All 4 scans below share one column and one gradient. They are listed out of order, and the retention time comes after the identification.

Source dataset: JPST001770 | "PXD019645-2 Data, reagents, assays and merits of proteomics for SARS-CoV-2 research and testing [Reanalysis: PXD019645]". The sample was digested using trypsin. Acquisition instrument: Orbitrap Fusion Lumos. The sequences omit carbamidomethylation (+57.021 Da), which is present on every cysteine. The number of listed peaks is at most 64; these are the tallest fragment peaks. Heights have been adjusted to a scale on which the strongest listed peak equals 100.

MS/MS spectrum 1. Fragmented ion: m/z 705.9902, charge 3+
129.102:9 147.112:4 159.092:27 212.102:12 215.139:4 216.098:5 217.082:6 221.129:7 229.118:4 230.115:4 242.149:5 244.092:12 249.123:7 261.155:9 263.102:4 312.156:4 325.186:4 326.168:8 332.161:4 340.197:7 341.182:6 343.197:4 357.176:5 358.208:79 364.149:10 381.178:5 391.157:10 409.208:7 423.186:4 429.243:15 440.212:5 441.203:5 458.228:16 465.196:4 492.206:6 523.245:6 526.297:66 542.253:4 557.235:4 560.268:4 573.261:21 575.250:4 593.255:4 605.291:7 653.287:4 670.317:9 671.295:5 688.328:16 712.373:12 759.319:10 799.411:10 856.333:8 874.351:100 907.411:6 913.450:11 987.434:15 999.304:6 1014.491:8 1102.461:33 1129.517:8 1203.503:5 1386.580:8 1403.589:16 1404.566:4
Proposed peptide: TRAEDEGDLDTNSWPAPNK
Posterior probability: 0.99
Competing matches: nothing close
Ion assignments: b8 (874.351); y3 (358.208); y5 (526.297); b10 (1102.461); Imm-W (159.092); b5 (573.261); b4 (458.228); y4 (429.243); b9 (987.434); int(PN) (212.102); y6 (712.373); y8 (913.450); b7 (759.319); y7 (799.411); y1-18 (129.102); y12-18^2 (670.317); y2 (261.155); y10 (1129.517); b8-18 (856.333); y9 (1014.491); b13-18 (1386.580); y3-18 (340.197); int(DT) (217.082); y3-17 (341.182); int(TN) (216.098); b4-17 (441.203); b11 (1203.503); int(DL) (229.118); y1 (147.112); b11-18^2 (593.255); b13 (1404.566)
Eluted at 8.1 min

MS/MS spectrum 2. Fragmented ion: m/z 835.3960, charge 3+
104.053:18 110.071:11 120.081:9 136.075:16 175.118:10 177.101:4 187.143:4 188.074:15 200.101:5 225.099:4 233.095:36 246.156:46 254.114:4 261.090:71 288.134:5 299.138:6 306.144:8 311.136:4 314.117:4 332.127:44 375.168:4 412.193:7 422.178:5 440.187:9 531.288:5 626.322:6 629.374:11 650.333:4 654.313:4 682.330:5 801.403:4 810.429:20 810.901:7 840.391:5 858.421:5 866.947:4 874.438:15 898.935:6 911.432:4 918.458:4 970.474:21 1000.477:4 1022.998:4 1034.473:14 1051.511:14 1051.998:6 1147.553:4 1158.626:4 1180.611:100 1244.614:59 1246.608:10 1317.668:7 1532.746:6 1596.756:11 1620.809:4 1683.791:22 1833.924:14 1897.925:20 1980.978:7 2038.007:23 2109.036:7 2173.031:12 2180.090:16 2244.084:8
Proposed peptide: MEAAGFTISGASHPICPVM(ox)LGDAR
Posterior probability: 0.99
Competing matches: nothing close
Ion assignments: y11-64 (1180.611); b2 (261.090); y11 (1244.614); y2 (246.156); b3 (332.127); a2 (233.095); y20-64 (2038.007); y16 (1683.791); y9-64 (970.474); y18 (1897.925); Imm-M (104.053); y22-64 (2180.090); y8 (874.438); y18-64 (1833.924); y9 (1034.473); y20^2 (1051.511); y21 (2173.031); y15 (1596.756); Imm-H (110.071); y1 (175.118); Imm-F (120.081); y22 (2244.084); int(GFT) (306.144); y21-64 (2109.036); y12-64 (1317.668); y19-64 (1980.978); y17^2 (898.935); y5 (531.288); int(AAG) (200.101); int(GFT-18) (288.134); y12-18^2 (682.330); y17-64^2 (866.947); y19^2 (1022.998); int(SH) (225.099); b3-18 (314.117); y10 (1147.553)
Eluted at 12.2 min

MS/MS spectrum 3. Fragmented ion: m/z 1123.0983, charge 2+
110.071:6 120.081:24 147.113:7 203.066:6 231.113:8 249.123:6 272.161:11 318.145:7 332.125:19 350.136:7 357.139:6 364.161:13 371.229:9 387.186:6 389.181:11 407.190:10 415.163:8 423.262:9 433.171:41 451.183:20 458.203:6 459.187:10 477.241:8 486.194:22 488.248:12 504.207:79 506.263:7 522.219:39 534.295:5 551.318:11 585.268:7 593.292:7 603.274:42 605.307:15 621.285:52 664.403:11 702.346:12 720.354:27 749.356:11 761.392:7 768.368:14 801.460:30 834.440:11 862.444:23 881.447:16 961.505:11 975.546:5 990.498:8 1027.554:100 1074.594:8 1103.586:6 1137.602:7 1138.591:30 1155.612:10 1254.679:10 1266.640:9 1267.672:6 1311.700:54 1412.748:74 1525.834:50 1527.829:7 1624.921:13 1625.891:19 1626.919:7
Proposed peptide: DSFTAVVITGVQPEHIQYLK
Posterior probability: 0.99
Competing matches: nothing close
Ion assignments: y8 (1027.554); b5-18 (504.207); y12 (1412.748); y11 (1311.700); b6 (621.285); y13 (1525.834); b6-18 (603.274); b4-18 (433.171); b5 (522.219); y6 (801.460); y9-17 (1138.591); b7 (720.354); Imm-F (120.081); b4 (451.183); b3-18 (332.125); int(PEHIQ) (605.307); int(PEHIQY) (768.368); int(PEH) (364.161); b7-18 (702.346); y4 (551.318); y5 (664.403); int(TAV) (272.161); y10 (1254.679); int(SFTA) (407.190); y9 (1155.612); y3 (423.262); int(TAVV) (371.229); int(FT-18) (231.113); int(PEHI) (477.241); a6 (593.292); y9-18 (1137.602); b3 (350.136); y1 (147.113); int(FT) (249.123); b2 (203.066); Imm-H (110.071); y4-17 (534.295)
Eluted at 14.0 min

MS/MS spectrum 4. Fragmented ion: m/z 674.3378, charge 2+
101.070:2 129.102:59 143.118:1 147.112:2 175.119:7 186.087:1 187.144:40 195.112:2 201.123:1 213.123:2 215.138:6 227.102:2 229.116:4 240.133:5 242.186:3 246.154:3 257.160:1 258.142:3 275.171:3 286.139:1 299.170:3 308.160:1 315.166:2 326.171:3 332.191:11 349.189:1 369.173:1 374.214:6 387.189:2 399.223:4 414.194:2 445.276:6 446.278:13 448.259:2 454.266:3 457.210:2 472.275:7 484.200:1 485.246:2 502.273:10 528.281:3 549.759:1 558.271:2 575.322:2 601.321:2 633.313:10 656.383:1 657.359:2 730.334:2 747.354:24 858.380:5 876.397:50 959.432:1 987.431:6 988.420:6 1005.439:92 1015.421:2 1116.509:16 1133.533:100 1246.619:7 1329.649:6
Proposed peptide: TLKEENMQQAR
Posterior probability: 0.99
Competing matches: nothing close
Ion assignments: y9 (1133.533); y8 (1005.439); y7 (876.397); a2 (187.144); y6 (747.354); y9-17 (1116.509); y4 (502.273); y5 (633.313); b4 (472.275); y10 (1246.619); y1 (175.119); y3 (374.214); y8-18 (987.431); b2 (215.138); y8-17 (988.420); y7-18 (858.380); y2 (246.154); int(LK) (242.186); b4-18 (454.266); y6-17 (730.334); Imm-Q (101.070); b5 (601.321); int(KEE) (387.189); y9-18^2 (558.271); y4-17 (485.246); int(KEE-18) (369.173)
Eluted at 4.0 min